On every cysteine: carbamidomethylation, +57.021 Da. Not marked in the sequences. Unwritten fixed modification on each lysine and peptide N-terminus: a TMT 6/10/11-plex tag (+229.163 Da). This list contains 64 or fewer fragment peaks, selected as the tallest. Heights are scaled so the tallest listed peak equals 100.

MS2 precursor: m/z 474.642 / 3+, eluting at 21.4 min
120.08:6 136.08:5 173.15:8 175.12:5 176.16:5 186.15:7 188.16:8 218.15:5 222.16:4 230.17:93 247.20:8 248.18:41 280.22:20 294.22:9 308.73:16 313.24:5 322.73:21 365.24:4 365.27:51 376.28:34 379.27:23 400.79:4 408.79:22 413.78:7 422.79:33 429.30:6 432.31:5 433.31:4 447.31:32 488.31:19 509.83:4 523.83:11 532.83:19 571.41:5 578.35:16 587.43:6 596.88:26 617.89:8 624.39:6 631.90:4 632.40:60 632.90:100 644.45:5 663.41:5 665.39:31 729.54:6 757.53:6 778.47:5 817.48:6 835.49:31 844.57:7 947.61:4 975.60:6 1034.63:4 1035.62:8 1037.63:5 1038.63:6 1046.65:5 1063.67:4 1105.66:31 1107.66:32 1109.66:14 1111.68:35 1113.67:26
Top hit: KGMSLAK
Estimated confidence: favoured, 70%
Alternative assignments: another sequence or form, outside chance, 30%
Observed mass: 1420.904 Da
Peak identities:
376.28	y1
447.31	y2
778.47	y5
835.49	y6
587.43	b1
294.22	b1^2
644.45	b2
322.73	b2^2
975.60	b5
488.31	b5^2
1046.65	b6
523.83	b6^2
429.30	y2-18
817.48	y6-18
947.61	a5
230.17	intact tag

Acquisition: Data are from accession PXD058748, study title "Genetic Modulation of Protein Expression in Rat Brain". The sample originates from Rattus norvegicus. Digestion: trypsin. MS/MS on Orbitrap Fusion, fragmentation by HCD.